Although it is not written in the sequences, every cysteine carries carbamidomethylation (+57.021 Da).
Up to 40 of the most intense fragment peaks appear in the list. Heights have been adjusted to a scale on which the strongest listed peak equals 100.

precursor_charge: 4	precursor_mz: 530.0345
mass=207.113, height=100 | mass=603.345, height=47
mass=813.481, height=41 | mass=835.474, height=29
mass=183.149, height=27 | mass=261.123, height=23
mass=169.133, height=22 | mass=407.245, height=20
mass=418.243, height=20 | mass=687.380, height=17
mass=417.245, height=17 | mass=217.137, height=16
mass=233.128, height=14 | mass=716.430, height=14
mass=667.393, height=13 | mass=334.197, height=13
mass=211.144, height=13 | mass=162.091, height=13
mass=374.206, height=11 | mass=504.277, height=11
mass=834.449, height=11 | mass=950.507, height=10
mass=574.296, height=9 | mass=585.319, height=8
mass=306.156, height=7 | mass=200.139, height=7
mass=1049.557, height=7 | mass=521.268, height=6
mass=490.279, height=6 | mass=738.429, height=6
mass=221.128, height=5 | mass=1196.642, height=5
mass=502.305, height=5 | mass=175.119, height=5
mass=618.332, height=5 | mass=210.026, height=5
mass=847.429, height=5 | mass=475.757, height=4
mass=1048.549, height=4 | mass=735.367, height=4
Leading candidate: SFGGAKPYIFVDPAHIAQAK 90%
Modified residues: none
Monoisotopic mass: 2116.1106 Da
Matched intensity: 44%
Residues whose order the peaks leave open: S1-I9, F10-V11, H15-I16, A17-K20
Ions assigned:
mass=207.113, height=100 "a_2" | mass=603.345, height=47 "none"
mass=813.481, height=41 "none" | mass=835.474, height=29 "y_8"
mass=183.149, height=27 "none" | mass=261.123, height=23 "none"
mass=169.133, height=22 "none" | mass=407.245, height=20 "none"
mass=418.243, height=20 "y_8(2+)" | mass=687.380, height=17 "none"
mass=417.245, height=17 "y_4" | mass=217.137, height=16 "none"
mass=233.128, height=14 "none" | mass=716.430, height=14 "none"
mass=667.393, height=13 "y_6" | mass=334.197, height=13 "y_6(2+)"
mass=211.144, height=13 "none" | mass=162.091, height=13 "none"
mass=374.206, height=11 "internal-PYI" | mass=504.277, height=11 "none"
mass=834.449, height=11 "none" | mass=950.507, height=10 "y_9"
mass=574.296, height=9 "none" | mass=585.319, height=8 "none"
mass=306.156, height=7 "internal-PAH" | mass=200.139, height=7 "y_2-H2O"
mass=1049.557, height=7 "none" | mass=521.268, height=6 "none"
mass=490.279, height=6 "internal-PAHIA" | mass=738.429, height=6 "y_7"
mass=221.128, height=5 "none" | mass=1196.642, height=5 "y_11"
mass=502.305, height=5 "internal-KPYI" | mass=175.119, height=5 "none"
mass=618.332, height=5 "internal-PAHIAQ" | mass=210.026, height=5 "none"
mass=847.429, height=5 "none" | mass=475.757, height=4 "y_9(2+)"
mass=1048.549, height=4 "none" | mass=735.367, height=4 "internal-PYIFVD"
Looks chimeric with: LMPIVETVR, 2+, precursor 529.31. Ions: y_1 175.119, y_4 504.277, y_5 603.345, y_6 716.430, y_7 813.481

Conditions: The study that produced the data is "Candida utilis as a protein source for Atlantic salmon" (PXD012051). Taxonomy: Salmo salar. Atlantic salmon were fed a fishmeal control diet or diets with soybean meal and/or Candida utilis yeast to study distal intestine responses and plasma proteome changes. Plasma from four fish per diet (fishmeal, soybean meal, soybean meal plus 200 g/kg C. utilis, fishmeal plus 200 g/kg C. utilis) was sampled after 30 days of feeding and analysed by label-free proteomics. Recorded for this sample: material: blood plasma. Digested with trypsin. Analysis was carried out on Q Exactive.